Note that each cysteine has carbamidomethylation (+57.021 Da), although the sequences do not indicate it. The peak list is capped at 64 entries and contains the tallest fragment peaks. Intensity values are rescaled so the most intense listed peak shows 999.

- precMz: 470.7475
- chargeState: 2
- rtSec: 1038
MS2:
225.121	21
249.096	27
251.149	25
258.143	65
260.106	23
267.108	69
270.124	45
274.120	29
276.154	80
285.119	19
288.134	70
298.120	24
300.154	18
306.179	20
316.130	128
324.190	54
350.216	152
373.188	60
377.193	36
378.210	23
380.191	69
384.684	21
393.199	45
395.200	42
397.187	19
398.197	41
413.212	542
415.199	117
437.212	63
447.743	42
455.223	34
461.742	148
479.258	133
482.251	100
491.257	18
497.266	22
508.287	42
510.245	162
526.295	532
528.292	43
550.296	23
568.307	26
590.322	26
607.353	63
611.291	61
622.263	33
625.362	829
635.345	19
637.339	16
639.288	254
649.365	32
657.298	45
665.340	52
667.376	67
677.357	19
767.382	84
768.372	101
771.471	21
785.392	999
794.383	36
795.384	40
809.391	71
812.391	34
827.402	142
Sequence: (+42.01)-LCVLHEK
Match confidence: likely, 80%
Assignments: 785.392 is y6, 625.362 is y5, 413.212 is y3, 526.295 is y4, 510.245 is internal CVLH, 350.216 is internal VLH, 461.742 is precursor-H2O++, 479.258 is internal VLHE, 316.130 is b2, 415.199 is b3, 768.372 is y6-NH3, 767.382 is y6-H2O, 276.154 is y2, 288.134 is a2, 380.191 is internal LHE, 267.108 is internal HE, 258.143 is y2-H2O, 607.353 is y5-H2O, 373.188 is internal CVL, 665.340 is b5, 393.199 is y6++, 508.287 is y4-H2O, 395.200 is y3-H2O, 794.383 is b6, 249.096 is internal HE-H2O, 251.149 is internal LH, 298.120 is b2-H2O, 260.106 is internal CV, 384.684 is y6-NH3++, 397.187 is b3-H2O

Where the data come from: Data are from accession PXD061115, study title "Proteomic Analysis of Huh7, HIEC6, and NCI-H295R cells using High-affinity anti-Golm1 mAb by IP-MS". The sample was sourced from Homo sapiens. Experimental condition: strain: HIEC-6; treatment: anti-Golm1 (GP73) antibody pull-down; extract: immunoprecipitation. Digestion was done with trypsin. Which instrument? Bruker Daltonics timsTOF series.